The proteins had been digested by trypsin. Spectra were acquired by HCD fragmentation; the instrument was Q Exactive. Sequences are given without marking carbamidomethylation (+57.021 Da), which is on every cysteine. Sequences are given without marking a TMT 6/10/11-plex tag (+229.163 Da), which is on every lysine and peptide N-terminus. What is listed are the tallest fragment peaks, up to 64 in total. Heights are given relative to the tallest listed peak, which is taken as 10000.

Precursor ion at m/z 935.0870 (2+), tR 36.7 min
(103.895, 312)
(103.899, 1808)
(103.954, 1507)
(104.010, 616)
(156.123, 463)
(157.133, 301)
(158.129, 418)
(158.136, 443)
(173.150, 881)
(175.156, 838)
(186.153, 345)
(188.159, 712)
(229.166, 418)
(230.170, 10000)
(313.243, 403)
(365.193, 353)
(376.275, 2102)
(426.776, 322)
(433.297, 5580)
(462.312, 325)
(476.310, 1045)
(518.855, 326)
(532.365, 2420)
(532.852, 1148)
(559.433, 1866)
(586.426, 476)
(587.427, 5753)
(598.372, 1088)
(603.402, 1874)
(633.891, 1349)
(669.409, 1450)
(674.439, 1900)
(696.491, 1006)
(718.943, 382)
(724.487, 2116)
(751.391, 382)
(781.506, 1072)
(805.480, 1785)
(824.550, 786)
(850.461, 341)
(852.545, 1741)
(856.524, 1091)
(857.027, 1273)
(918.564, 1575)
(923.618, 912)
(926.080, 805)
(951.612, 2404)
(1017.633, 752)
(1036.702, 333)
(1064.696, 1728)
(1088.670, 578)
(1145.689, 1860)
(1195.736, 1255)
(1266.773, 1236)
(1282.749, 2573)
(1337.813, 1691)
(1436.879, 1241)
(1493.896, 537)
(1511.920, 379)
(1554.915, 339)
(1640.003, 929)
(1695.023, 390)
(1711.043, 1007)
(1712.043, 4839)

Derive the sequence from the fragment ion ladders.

The precursor is at m/z 935.0870, its charge is 2+, and its neutral mass is 1868.159 Da.

The y ions, taken from the C-terminus, build up from water plus a proton (19.018):
y1 376.275: +357.257 = K(+229.16)
y2 433.297: +57.022 = G
y3 532.365: +99.068 = V
y4 603.402: +71.037 = A
y5 674.439: +71.037 = A
y6 805.480: +131.041 = M
y7 918.564: +113.084 = L/I
y8 1017.633: +99.069 = V
y9 1088.670: +71.037 = A
y10 1145.689: +57.019 = G
y11 1282.749: +137.060 = H
Delta mass, final y ion to intact peptide (MH+): 586.42 = K(+229.16) with the terminal +229.16

Reading the b ions from the N-terminus, with a proton (1.007) as the start:
b1 587.427: +586.420 = K(+229.16) with the terminal +229.16
b2 724.487: +137.060 = H
b3 781.506: +57.019 = G
b4 852.545: +71.039 = A
b5 951.612: +99.067 = V
b6 1064.696: +113.084 = L/I
b7 1195.736: +131.040 = M
b8 1266.773: +71.037 = A
b9 1337.813: +71.040 = A
b10 1436.879: +99.066 = V
b11 1493.896: +57.017 = G
Whole peptide (MH+, less water) minus the last b ion: 357.26 = K(+229.16)

Matched to KHGAVIMAAVGK, 1868.164 Da calc. Caveat: nothing in these steps tells L from I.

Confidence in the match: 99%
Peak labels:
230.170	tag ion
365.193	internal HGAV
376.275	y1
433.297	y2
532.365	y3
532.852	b6(2+)
559.433	a1
587.427	b1
598.372	b7(2+)
603.402	y4
633.891	b8(2+)
669.409	b9(2+)
674.439	y5
696.491	a2
718.943	b10(2+)
724.487	b2
781.506	b3
805.480	y6
824.550	a4
852.545	b4
918.564	y7
923.618	a5
926.080	precursor-18(2+)
951.612	b5
1017.633	y8
1036.702	a6
1064.696	b6
1088.670	y9
1145.689	y10
1195.736	b7
1266.773	b8
1282.749	y11
1337.813	b9
1436.879	b10
1493.896	b11